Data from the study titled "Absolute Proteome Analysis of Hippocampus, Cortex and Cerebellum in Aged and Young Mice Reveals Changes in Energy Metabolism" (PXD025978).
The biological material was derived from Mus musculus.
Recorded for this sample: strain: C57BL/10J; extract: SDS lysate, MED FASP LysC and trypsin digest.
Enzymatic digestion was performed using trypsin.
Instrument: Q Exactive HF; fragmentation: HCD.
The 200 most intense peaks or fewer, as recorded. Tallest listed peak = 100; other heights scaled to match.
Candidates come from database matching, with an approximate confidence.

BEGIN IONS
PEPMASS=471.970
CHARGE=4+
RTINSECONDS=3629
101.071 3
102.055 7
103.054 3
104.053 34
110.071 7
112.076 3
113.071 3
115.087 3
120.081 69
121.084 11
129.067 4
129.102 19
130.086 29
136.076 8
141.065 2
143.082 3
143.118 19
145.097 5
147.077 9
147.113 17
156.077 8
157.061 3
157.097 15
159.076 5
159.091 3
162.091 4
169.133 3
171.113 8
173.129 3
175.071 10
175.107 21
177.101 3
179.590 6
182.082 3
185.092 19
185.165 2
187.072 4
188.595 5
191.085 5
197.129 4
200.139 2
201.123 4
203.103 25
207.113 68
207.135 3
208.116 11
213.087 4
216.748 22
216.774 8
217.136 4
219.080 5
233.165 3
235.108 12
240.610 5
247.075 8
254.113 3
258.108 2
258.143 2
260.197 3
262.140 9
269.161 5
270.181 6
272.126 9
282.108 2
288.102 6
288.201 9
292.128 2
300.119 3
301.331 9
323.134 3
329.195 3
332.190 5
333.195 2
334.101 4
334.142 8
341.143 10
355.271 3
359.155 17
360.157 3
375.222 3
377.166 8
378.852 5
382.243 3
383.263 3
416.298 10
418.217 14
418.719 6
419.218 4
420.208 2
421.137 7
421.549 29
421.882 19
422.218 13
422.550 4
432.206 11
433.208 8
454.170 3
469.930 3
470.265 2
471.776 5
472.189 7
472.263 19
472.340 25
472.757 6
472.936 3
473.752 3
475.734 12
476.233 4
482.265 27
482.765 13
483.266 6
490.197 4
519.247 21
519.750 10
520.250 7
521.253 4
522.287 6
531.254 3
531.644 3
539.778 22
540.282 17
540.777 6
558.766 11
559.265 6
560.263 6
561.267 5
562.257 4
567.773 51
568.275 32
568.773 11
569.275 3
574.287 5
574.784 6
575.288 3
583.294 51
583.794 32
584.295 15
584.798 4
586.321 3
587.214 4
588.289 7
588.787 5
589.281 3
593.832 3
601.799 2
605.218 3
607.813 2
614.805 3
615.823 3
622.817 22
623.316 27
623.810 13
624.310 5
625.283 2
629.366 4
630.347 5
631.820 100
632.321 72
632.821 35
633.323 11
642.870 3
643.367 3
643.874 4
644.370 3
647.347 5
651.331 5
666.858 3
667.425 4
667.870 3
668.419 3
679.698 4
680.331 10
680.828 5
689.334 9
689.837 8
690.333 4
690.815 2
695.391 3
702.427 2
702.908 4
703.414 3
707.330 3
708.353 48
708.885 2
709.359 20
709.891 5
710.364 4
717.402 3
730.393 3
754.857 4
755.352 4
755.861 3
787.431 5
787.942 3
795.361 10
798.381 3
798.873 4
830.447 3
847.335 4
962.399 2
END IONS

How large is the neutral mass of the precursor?
The value is 1883.851 Da, the product of (m/z − 1.00728) and 4.

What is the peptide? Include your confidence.
TTSSMDPSDMMREIRK
How sure: 99%
Competing matches: -

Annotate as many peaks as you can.
Imm-E (102.055), Imm-M (104.053), y1-H2O (129.102), y1-NH3 (130.086), int SS-CO (147.077), y1 (147.113), int SS-H2O (157.061), int SS (175.071), a2 (175.107), b2-H2O (185.092), int SM-CO (191.085), y3-NH3(2+) (200.139), b2 (203.103), int DP (213.087), int SM (219.080), int MD (247.075), a3 (262.140), b3-H2O (272.126), int DPS-H2O (282.108), int DPS (300.119), b4-H2O (359.155), b4-H2O+i (360.157), b4 (377.166), y3 (416.298), int SSMD (421.137), y10(3+) (421.549), y10(3+)+i (421.882), y10(3+)+2i (422.218), y10(3+)+3i (422.550), y7-NH3(2+) (473.752), y7(2+) (482.265), y7(2+)+i (482.765), y7(2+)+2i (483.266), b5-H2O (490.197), y8(2+) (539.778), y8(2+)+i (540.282), y9-H2O(2+) (574.287), y9-NH3(2+) (574.784), y9-NH3(2+)+i (575.288), y9(2+) (583.294), y9(2+)+i (583.794), y9(2+)+2i (584.295), y9(2+)+3i (584.798), b6-H2O (605.218), y10-H2O(2+) (622.817), y10-H2O(2+)+i (623.316), y10(2+) (631.820), y10(2+)+i (632.321), y10(2+)+2i (632.821), y10(2+)+3i (633.323), y11-H2O(2+) (680.331), y11-H2O(2+)+i (680.828), y11(2+) (689.334), y11(2+)+i (689.837), y11(2+)+2i (690.333), y12(2+) (754.857), y12(2+)+i (755.352)

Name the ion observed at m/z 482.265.
The ion observed at m/z 482.265 is y7(2+). It represents the last 7 residues (MMREIRK), charge 2+.

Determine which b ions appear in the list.
b2 and b4.